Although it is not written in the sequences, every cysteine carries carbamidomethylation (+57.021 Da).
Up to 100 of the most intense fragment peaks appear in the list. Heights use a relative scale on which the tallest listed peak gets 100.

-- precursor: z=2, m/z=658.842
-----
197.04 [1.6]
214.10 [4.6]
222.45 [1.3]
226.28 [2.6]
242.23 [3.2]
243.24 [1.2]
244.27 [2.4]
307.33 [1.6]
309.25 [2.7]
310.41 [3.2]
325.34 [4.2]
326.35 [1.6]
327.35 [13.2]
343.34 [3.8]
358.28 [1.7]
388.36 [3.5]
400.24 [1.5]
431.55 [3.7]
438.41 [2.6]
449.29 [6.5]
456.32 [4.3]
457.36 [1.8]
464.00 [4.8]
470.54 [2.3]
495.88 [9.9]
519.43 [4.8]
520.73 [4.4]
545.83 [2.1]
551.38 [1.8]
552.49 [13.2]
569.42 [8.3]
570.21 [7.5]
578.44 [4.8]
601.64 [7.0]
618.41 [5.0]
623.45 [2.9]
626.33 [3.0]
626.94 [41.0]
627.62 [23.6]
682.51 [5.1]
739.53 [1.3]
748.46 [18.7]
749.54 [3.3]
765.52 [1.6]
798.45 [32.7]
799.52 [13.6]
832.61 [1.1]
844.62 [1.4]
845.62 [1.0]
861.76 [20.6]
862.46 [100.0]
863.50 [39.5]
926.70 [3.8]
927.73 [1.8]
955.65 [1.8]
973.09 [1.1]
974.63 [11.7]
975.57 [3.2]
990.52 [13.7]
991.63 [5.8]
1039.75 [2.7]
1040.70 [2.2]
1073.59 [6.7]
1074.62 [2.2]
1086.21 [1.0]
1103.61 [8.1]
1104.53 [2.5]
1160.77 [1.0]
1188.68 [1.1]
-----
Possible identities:
1. NVLKPWM(+15.99)QER [0.98]
Chemical formula: C58H93N17O16S
Calculated mass: 1315.6707 Da
Taxon: Bacillus subtilis
Measured neutral mass: 1315.669 Da
Stretches of unproven order: N1-V2, P5-R10
Fragment assignments: 862.46 -> y6, 990.52 -> y7, 495.88 -> y7^2, 1103.61 -> y8, 214.10 -> b2, 327.35 -> b3, 748.46 -> y5-NH3, 309.25 -> b3-H2O, 438.41 -> b4-NH3, 552.49 -> b5 or y8^2, 749.54 -> y5-NH3 isotope, 863.50 -> y6 isotope, 991.63 -> y7 isotope, 1104.53 -> y8 isotope

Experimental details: Taxonomy: Bacillus subtilis subsp. subtilis str. 168. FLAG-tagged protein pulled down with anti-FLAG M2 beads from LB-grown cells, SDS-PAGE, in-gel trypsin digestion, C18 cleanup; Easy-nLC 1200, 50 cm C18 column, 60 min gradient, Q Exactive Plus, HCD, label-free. Sample details: strain: 168; material: cells; medium: LB; extract: anti-FLAG affinity pull-down, in-gel tryptic digest. Cleaved with trypsin. Spectra from Q Exactive Plus. Fragments were measured at unit resolution, so match them within 0.5 m/z.